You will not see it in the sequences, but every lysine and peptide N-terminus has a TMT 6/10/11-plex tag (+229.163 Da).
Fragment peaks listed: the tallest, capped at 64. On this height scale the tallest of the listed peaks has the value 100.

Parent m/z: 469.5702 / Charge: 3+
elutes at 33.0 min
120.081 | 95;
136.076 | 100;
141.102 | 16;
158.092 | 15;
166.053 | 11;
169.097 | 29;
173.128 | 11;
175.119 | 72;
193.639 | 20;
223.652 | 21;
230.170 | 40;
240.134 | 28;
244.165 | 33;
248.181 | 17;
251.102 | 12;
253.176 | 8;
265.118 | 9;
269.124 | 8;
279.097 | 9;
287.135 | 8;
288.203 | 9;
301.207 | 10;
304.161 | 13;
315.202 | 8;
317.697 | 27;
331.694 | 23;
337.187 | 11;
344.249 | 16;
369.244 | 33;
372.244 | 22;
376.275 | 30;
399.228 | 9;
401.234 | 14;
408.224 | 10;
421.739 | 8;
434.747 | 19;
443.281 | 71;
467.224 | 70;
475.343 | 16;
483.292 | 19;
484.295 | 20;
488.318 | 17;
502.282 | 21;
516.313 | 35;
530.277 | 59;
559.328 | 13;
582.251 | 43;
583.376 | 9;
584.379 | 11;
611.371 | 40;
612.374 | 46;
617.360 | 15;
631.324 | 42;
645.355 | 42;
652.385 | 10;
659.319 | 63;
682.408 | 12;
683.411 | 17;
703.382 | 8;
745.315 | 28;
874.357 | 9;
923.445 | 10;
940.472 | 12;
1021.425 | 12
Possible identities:
- RFEYDYER [almost certain]
Calculated monoisotopic mass: 1405.6829 Da
Precursor mass error: +4.2 ppm
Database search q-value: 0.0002
Observed mass: 1405.689 Da
Residues the ladder does not order: none
Ions assigned:
* 120.081 = Imm-F
* 136.076 = Imm-Y
* 158.092 = y1-NH3
* 175.119 = y1
* 193.639 = b1^2
* 230.170 = tag ion
* 287.135 = y2-NH3
* 304.161 = y2
* 331.694 = b3^2
* 467.224 = y3
* 516.313 = b2-NH3
* 582.251 = y4
* 645.355 = b3-NH3
* 745.315 = y5
* 874.357 = y6
* 923.445 = b5-NH3
* 940.472 = b5
* 1021.425 = y7

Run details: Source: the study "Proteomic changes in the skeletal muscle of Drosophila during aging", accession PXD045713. The sample was obtained from Drosophila melanogaster. Conditions of this sample: run type: fraction series; strain: w1118; material: thorax (skeletal muscle), male; mixed conditions: age 1 week and 8 weeks; fraction: 10. The digesting enzyme was trypsin. Instrument: Orbitrap Fusion (fragmentation by HCD).